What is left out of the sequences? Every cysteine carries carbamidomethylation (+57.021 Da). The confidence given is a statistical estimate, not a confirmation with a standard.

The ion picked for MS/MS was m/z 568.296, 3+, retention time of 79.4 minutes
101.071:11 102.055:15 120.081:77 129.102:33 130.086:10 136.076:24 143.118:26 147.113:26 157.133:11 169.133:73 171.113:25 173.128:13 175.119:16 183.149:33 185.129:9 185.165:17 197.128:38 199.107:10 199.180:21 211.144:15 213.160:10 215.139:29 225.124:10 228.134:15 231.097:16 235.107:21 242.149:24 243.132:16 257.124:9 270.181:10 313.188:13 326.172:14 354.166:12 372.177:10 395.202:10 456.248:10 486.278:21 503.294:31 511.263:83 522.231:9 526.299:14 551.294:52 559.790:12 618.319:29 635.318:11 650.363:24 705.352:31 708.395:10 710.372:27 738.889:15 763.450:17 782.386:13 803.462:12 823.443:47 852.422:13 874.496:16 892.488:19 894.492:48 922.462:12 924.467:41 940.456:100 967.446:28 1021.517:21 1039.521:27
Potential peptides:
1. GLVQQPIDFSDGSAIR (99%)
Modifications: none
Formula: C74H119N21O25
Calculated mass: 1701.8686 Da
Order not shown by the fragments: G1-L2, P6-I7, G12-I15
Peak assignments: 120.081 -> immonium F, 705.352 -> y7, 503.294 -> y5, 618.319 -> y6, 967.446 -> y9, 143.118 -> a2, 171.113 -> b2, 175.119 -> y1, 526.299 -> b5, 326.172 -> PID internal, 852.422 -> y8, 101.071 -> immonium Q, 270.181 -> b3

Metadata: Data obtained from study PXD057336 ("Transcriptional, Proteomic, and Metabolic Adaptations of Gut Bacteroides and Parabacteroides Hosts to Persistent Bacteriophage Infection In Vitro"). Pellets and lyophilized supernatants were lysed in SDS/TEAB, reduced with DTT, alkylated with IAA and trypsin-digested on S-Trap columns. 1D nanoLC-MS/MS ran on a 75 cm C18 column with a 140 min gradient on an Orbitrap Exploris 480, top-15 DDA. Cleaved with trypsin. Instrument = Orbitrap Exploris 480; fragmentation = HCD.